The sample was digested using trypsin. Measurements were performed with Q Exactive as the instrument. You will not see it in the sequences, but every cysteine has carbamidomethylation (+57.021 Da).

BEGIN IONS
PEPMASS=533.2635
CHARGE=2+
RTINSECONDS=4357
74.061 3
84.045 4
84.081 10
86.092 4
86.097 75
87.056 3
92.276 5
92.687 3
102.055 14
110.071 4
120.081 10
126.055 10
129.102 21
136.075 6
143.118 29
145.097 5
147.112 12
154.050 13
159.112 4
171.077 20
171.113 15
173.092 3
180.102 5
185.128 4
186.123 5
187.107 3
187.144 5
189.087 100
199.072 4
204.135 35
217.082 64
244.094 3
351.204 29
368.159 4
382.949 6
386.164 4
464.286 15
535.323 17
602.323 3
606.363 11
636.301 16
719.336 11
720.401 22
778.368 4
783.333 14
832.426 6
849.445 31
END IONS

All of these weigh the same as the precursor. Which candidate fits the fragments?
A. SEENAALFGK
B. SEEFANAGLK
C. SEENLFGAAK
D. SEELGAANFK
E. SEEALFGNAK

A: SEENAALFGK.

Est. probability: 0.99
Labelled peaks:
| m/z | ion |
|---|---|
| 147.11 | y1 |
| 204.14 | y2 |
| 351.20 | y3 |
| 464.29 | y4 |
| 535.32 | y5 |
| 606.36 | y6 |
| 720.40 | y7 |
| 849.45 | y8 |
| 217.08 | b2 |
| 129.10 | y1-H2O |
| 186.12 | y2-H2O |
| 187.11 | y2-NH3 |
| 832.43 | y8-NH3 |
| 199.07 | b2-H2O |
| 189.09 | a2 |
| 185.13 | internal-AL |
| 244.09 | internal-EN |
| 386.16 | internal-ENAA |
| 84.05 | E-H2O immonium |
| 84.08 | K-NH3 immonium |
| 86.10 | L/I immonium |
| 87.06 | N immonium |
| 102.06 | E immonium |
| 120.08 | F immonium |